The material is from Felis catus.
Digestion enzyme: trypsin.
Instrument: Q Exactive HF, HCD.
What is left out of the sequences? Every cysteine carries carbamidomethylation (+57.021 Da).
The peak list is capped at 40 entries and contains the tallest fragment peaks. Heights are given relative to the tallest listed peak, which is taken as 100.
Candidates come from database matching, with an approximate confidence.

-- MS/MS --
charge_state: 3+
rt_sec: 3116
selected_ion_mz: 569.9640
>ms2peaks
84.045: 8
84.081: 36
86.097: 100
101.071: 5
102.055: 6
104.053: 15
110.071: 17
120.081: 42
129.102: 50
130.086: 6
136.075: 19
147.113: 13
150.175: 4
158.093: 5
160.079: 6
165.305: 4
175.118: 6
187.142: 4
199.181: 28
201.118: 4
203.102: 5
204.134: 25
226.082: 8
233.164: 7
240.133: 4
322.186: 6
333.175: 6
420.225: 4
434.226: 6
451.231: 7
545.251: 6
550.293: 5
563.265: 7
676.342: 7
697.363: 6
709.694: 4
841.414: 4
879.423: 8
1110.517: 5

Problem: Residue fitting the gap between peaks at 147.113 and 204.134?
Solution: The spacing comes out at 57.021. That corresponds to glycine (G), residue mass 57.021.

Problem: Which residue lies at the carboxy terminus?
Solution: Lysine, written K.

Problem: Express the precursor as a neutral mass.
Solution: The expression (m/z − 1.00728) × 3 evaluates to 1706.870 Da.

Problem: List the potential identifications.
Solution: LLNEKGEFTIETEGK
Confidence: almost certain
Competing matches: none close

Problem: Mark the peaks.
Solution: 84.045 -> imm. E-18, 84.081 -> imm. K-17, 86.097 -> imm. L/I, 102.055 -> imm. E, 120.081 -> imm. F, 129.102 -> y1-18, 130.086 -> y1-17, 147.113 -> y1, 199.181 -> a2, 204.134 -> y2, 333.175 -> y3, 434.226 -> y4, 545.251 -> y5-18, 563.265 -> y5, 676.342 -> y6, 1110.517 -> y10